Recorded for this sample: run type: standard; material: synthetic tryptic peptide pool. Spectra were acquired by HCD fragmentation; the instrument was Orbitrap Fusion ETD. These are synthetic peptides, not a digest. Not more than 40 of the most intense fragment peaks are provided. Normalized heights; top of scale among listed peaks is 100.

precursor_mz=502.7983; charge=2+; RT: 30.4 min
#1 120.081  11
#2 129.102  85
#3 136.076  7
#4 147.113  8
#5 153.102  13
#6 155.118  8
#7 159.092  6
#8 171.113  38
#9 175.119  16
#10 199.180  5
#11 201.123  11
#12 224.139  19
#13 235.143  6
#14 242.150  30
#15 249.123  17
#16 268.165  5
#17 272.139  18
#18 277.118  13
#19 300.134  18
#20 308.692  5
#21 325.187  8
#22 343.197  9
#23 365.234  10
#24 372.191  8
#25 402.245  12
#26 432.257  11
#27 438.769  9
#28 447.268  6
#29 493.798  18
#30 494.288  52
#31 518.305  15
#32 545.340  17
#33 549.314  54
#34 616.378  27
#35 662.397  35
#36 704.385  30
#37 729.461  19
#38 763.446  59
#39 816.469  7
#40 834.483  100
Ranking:
#1 [Acetyl]-KATIFVQR - probable
Modified residues: acetylation on the N-terminus
Explained intensity: 55%
Bond coverage: 6 of 7
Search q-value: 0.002
Precursor neutral mass: 1003.582 Da
Order not fixed by the main ion series: V6-Q7
Fragment assignments: y1 (175.119), y3 (402.245), y4 (549.314), y5 (662.397), y6 (763.446), y7 (834.483), b1 (171.113), b2 (242.150), b3 (343.197), y7-18 (816.469), b2-18 (224.139), b3-18 (325.187), precursor-18(2+) (493.798), precursor-17(2+) (494.288), F immonium (120.081)